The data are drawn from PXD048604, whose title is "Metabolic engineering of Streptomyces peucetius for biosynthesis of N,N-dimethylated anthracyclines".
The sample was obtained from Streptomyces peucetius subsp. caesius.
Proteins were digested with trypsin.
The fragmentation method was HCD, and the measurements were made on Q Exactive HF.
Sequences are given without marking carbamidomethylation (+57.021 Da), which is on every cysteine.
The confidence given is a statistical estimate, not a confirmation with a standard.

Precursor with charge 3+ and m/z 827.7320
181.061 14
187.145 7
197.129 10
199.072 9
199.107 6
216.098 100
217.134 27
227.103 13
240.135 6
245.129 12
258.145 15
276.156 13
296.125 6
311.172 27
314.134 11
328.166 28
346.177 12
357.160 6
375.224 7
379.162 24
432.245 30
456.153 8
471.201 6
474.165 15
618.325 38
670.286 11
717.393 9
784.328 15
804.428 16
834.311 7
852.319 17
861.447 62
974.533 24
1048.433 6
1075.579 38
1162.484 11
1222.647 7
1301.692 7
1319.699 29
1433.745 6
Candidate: SQYPESCPVNPFTLGSVWGVEK [very high]
Chemical formula: C112H165N27O35S | Mass error: +2.4 ppm | Intensity explained: 93% | Bond coverage: 15 of 21 | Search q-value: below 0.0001 | Measured neutral mass: 2480.174 Da
Fragment assignments: internal-PV (197.129), b2-NH3 (199.072), internal-PE-CO (199.107), b2 (216.098), internal-PF-CO (217.134), internal-PE (227.103), internal-PF (245.129), y2-H2O (258.145), y2 (276.156), internal-PES-H2O (296.125), internal-PVN (311.172), internal-PES (314.134), internal-PFT-H2O (328.166), internal-PFT (346.177), internal-CPV (357.160), y3 (375.224), b3 (379.162), y4 (432.245), internal-CPVN (471.201), internal-PESC (474.165), y5 (618.325), internal-PESCPV (670.286), y6 (717.393), y7 (804.428), b7-H2O (834.311), b7 (852.319), y8 (861.447), y9 (974.533), b9 (1048.433), y10 (1075.579), b10 (1162.484), y11 (1222.647), y12-H2O (1301.692), y12 (1319.699), y13 (1433.745)